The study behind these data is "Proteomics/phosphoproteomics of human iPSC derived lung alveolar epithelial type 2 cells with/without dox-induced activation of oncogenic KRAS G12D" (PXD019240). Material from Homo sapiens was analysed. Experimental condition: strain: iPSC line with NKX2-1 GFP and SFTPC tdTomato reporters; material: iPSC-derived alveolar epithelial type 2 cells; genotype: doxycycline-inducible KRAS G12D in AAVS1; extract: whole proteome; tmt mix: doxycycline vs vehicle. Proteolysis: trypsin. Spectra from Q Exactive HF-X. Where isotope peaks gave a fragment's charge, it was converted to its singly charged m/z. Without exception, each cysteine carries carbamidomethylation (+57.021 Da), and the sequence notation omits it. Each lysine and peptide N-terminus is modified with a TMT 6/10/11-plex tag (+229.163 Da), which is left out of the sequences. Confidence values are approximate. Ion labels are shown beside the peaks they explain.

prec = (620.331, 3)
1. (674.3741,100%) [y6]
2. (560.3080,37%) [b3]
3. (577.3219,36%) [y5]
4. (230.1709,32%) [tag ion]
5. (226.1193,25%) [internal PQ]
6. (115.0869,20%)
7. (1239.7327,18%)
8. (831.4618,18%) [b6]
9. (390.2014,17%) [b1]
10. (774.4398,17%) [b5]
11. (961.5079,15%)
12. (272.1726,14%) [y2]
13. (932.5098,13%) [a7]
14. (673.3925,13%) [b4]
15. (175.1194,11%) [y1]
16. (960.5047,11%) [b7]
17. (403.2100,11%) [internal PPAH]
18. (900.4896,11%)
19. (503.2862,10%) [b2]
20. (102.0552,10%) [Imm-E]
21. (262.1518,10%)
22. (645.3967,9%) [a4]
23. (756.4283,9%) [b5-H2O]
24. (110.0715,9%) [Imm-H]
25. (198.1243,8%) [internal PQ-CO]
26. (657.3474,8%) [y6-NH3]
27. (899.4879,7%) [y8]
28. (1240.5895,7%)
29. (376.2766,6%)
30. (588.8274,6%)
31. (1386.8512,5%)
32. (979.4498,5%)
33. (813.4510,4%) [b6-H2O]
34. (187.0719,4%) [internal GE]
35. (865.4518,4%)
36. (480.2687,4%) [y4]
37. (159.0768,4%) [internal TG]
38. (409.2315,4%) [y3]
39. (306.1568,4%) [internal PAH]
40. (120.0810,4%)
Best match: CLGLTGEPQPPAHPR [very strong, 99%]
PTMs: only the fixed ones | Chemical formula: C78[13C]4H132N23[15N]O23S | Calculated mass: 1857.9722 Da | Intensity explained: 80% | Bonds covered: 13 of 14 | Organism: Homo sapiens | Neutral mass: 1857.971 Da